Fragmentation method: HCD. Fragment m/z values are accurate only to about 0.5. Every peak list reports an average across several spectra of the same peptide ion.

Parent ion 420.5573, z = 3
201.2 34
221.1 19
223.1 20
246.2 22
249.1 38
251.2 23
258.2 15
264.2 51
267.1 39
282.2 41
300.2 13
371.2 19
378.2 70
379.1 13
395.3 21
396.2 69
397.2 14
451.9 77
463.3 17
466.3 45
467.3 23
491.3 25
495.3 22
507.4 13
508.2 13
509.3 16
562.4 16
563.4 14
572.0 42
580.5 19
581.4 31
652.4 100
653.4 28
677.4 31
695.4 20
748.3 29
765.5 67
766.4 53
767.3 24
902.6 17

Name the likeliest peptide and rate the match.
VEEHIADAL(+6.02)EK
Estimated probability: 0.99
Runners-up: n/a

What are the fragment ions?
201.2 a2, 258.2 y2-H2O, 395.3 y3, 451.9 y8(2+), 466.3 y4, 495.3 b4, 507.4 y9-H2O(2+), 581.4 y5, 652.4 y6, 653.4 y6 M+1, 765.5 y7, 902.6 y8

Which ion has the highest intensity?
For m/z 652.4, the assignment is y6: the last 6 residues (ADALEK), charge 1+.

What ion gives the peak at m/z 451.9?
The m/z 451.9 peak is y8(2+), meaning the last 8 residues (HIADALEK), charge 2+.

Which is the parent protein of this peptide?
Succinate-semialdehyde dehydrogenase [NADP(+)] GabD (gabD, P25526), residues 340 to 350.